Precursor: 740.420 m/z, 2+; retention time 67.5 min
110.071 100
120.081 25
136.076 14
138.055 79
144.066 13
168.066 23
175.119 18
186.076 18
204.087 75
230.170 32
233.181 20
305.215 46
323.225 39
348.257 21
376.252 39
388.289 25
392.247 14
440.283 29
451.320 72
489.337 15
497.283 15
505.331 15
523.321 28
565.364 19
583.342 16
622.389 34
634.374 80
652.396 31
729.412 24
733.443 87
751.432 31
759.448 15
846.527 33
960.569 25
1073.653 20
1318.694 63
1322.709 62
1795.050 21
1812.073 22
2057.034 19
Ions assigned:
imm F	120.081
imm Y	136.076
cleaved tag	305.215
a1	348.257
b1	376.252
y1	451.320
b2	489.337
y3	729.412
b4	751.432
Proposed peptide: (tmtpro)-ALFDYDK(tmtpro)
Confidence in the match: firm
Monoisotopic mass: 1478.8266 Da
Matched intensity: 21%
Order not fixed by the main ion series: F3-D4, Y5-D6

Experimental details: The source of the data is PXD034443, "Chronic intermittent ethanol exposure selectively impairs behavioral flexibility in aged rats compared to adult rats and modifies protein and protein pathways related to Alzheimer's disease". Organism: Rattus norvegicus. Recorded for this sample: material: hippocampus; time: aged (70 weeks old at start); tmt mix: ethanol gavage and water gavage rats; fraction: 9. Digested with trypsin. Instrument: Q Exactive HF.